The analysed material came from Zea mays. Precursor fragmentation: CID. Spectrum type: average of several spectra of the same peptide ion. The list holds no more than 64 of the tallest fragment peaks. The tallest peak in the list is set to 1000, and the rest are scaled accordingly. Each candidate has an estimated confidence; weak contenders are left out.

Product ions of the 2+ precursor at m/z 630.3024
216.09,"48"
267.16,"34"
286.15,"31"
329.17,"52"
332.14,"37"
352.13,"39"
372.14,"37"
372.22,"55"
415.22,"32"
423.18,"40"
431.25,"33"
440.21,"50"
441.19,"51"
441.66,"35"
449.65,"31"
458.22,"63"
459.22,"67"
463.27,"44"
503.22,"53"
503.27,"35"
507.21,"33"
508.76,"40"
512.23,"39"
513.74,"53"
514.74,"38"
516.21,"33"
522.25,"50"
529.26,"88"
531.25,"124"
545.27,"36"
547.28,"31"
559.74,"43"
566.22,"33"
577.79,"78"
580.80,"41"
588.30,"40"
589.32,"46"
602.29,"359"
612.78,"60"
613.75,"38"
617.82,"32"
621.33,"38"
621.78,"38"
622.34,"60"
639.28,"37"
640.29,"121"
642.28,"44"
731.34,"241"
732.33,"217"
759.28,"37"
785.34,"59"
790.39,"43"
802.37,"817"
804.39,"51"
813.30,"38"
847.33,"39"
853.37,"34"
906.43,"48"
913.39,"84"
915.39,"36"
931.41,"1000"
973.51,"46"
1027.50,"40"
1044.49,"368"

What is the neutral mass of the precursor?
Take the m/z, subtract 1.00728, multiply what remains by 2, and you get 1258.590 Da.

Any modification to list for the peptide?
None.

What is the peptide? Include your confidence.
#1 SQIEAEANNQR	99%

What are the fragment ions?
b(2) at 216.09 | y(2)-NH3 at 286.15 | b(3) at 329.17 | b(4)-H2O at 440.21 | b(4)-NH3 at 441.19 | b(4) at 458.22 | b(5)-NH3 at 512.23 | y(9)-H2O²⁺ at 513.74 | b(5) at 529.26 | y(4) at 531.25 | y(5) at 602.29 | parent-NH3²⁺ at 621.78 | b(6)-H2O at 640.29 | y(6) at 731.34 | y(6) iso1 at 732.33 | y(7)-NH3 at 785.34 | y(7) at 802.37 | y(8)-H2O at 913.39 | y(8) at 931.41 | y(9) at 1044.49

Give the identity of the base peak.
The signal at m/z 931.41 corresponds to y(8), namely the last 8 residues (EAEANNQR), charge 1+.

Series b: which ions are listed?
b2, b3, b4 and b5.

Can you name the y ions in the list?
y4, y5, y6, y7, y8 and y9.